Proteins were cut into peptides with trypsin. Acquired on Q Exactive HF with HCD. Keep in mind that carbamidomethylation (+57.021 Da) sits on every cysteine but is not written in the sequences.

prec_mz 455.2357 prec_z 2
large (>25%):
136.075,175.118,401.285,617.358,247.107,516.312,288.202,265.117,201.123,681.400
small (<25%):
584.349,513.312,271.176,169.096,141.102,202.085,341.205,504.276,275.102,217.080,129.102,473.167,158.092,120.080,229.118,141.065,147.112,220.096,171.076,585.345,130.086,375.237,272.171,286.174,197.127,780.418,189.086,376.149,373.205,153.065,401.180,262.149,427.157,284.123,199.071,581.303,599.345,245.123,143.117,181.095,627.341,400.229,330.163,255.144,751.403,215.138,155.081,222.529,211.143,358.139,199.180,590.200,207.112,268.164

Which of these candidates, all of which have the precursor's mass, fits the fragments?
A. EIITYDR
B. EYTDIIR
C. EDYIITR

Which one? B, EYTDIIR. b and y ion matches: 2 for A, 6 for B and 2 for C.

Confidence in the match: very high, 99%
Assigned peaks: {"y1 +R": 175.118, "y2 +I": 288.202, "y3 +I": 401.285, "y4 +D": 516.312, "y5 +T": 617.358, "y6 +Y": 780.418, "y1-NH3": 158.092, "y2-NH3": 271.176, "y5-H2O": 599.345, "b2-H2O": 275.102, "b3-H2O": 376.149, "a2": 265.117, "int(TD-CO)": 189.086, "int(TD-H2O)": 199.071, "int(DI-CO)": 201.123, "int(TD)": 217.080, "int(DI)": 229.118, "int(TDI)": 330.163, "imm. Y": 136.075}